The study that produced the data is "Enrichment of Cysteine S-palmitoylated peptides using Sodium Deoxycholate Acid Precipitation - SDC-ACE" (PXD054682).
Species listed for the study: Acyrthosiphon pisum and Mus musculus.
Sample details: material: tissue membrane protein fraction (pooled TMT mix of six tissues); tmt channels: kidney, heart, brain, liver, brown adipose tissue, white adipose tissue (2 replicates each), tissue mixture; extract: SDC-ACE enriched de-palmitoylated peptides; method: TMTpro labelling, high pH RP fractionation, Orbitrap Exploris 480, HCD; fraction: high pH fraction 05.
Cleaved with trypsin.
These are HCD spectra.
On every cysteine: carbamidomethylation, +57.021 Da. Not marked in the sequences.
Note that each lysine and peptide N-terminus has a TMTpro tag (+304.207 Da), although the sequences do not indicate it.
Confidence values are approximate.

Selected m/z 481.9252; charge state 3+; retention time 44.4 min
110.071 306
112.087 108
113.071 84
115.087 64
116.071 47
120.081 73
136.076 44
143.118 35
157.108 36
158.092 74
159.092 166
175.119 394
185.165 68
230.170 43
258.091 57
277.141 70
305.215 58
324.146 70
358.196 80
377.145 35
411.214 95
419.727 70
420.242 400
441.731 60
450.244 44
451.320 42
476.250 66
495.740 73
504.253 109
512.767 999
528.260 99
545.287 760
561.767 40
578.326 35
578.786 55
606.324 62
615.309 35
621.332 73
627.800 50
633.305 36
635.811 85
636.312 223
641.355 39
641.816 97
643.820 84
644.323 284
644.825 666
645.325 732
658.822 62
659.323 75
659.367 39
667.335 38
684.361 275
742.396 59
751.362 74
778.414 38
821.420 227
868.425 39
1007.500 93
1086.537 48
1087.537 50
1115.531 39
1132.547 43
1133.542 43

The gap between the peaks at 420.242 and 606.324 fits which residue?
The residue matching the gap of 186.082 is tryptophan (W), residue mass 186.079.

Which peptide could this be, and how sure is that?
DWHRPCLR, very high

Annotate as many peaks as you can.
175.12 (y1 +R), 545.29 (y4 +PCL), 419.73 (y6 2+ +HR), 512.77 (y7 2+ +W), 420.24 (b1 +D), 606.32 (b2 +W), 450.24 (b4 2+ +HR), 578.79 (b6 2+ +PC), 157.11 (y1-H2O), 158.09 (y1-NH3), 528.26 (y4-NH3), 684.36 (y5-NH3), 821.42 (y6-NH3), 411.21 (y6-NH3 2+), 1007.50 (y7-NH3), 504.25 (y7-NH3 2+), 441.73 (b4-NH3 2+), 578.33 (a2), 476.25 (prec-NH3 3+), 258.09 (internal PC), 324.15 (internal WH), 110.07 (imm. H), 112.09 (imm. R-NH3), 159.09 (imm. W), 305.22 (intact tag)

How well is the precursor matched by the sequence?
Theoretical m/z 481.9248; mass error +0.8 ppm.

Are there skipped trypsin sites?
Zero.